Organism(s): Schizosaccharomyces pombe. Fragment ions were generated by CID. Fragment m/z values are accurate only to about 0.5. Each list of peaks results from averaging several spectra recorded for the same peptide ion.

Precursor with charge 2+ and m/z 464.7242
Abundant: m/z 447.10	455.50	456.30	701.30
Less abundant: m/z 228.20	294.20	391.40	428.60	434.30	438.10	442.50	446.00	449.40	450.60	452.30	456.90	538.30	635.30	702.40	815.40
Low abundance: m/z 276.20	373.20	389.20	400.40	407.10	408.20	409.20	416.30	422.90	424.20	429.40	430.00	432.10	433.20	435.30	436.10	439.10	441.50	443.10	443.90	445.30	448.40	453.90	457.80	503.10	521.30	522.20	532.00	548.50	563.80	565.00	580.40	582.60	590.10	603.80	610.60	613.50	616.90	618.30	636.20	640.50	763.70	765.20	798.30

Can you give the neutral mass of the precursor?
M = (m/z − 1.00728) × 2 = 927.434 Da.

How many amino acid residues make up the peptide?
7 residues in total.

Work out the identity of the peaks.
294.20 is y2, 409.20 is y3, 538.30 is y4, 701.30 is y5, 815.40 is y6, 228.20 is b2, 635.30 is b5, 276.20 is y2-H2O, 521.30 is y4-NH3, 373.20 is b3-H2O, 618.30 is b5-NH3, 455.50 is parent-H2O²⁺, 636.20 is b5 iso1, 702.40 is y5 iso1

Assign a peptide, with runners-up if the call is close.
INYEDFK [98%]

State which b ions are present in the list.
b2 and b5.